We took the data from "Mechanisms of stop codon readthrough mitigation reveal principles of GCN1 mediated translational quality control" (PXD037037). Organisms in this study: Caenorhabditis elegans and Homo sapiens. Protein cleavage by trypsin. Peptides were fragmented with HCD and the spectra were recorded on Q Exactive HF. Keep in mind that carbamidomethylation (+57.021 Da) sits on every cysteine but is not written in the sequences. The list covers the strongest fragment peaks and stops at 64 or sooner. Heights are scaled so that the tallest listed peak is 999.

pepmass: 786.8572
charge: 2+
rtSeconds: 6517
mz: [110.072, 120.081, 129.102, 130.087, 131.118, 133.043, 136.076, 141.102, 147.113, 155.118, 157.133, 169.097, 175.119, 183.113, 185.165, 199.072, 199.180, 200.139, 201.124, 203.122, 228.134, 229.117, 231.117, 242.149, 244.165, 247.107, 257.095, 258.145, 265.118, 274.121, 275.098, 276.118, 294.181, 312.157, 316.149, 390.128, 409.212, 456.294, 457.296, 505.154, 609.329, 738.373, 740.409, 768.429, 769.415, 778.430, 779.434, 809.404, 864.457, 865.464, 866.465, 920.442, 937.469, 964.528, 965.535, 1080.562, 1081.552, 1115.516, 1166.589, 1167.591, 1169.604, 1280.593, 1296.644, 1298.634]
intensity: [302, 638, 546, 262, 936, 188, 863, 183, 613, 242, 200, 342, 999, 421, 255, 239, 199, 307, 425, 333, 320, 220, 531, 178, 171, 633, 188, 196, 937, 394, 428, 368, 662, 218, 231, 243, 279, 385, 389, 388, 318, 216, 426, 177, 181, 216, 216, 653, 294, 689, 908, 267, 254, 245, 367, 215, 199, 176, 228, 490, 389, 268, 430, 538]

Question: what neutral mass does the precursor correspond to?
With 1.00728 as the proton mass, (m/z − 1.00728) × 2 = 1571.700 Da.

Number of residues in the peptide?
Number of residues: 13.

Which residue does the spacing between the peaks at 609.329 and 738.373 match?
Spacing 129.044 -> glutamate (E), residue mass 129.043.

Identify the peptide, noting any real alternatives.
EYDDLQAESLDFK 99%

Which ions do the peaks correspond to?
265.118: a2
136.076: Y immonium
294.181: y2
809.404: y7
120.081: F immonium
147.113: y1
129.102: y1-H2O
275.098: b2-H2O
505.154: b4-H2O
609.329: y5
409.212: y3
1280.593: y11
920.442: y8-NH3
130.087: y1-NH3
937.469: y8
390.128: b3-H2O
316.149: SLD internal
738.373: y6